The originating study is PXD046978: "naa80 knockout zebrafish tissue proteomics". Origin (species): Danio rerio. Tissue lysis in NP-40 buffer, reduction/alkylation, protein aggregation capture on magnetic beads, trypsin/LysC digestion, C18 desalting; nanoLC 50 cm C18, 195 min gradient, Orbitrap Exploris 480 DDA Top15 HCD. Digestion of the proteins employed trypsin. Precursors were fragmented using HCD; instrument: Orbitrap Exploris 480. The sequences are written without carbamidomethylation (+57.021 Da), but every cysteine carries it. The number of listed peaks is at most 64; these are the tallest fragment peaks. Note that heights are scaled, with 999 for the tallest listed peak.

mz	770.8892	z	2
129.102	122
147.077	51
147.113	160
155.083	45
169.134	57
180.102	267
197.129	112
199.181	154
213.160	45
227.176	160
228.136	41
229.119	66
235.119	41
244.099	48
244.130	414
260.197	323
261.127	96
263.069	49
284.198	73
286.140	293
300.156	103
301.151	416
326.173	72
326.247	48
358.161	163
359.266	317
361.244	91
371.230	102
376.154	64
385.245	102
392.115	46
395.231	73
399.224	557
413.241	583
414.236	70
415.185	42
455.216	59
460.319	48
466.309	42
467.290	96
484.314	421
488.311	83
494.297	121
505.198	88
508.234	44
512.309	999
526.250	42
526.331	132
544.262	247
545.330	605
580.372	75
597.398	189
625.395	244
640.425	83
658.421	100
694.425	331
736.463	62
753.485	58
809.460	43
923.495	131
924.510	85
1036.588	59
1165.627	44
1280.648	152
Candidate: LM(ox)DEINDPHVTIK - secure
PTMs: oxidation on M2
Formula: C66H109N17O23S
Calculated mass: 1539.7603 Da
Error: +2.3 ppm
Matched intensity: 18%
Cleavages seen: 10 of 12
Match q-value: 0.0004
Protein's organism: Danio rerio
Ions assigned: {"129.102": "y1-H2O", "147.113": "y1", "197.129": "b2-CH4SO", "260.197": "y2", "261.127": "b2", "361.244": "y3", "376.154": "b3", "460.319": "y4", "505.198": "b4", "694.425": "y6", "809.460": "y7", "923.495": "y8", "1036.588": "y9", "1165.627": "y10", "1280.648": "y11"}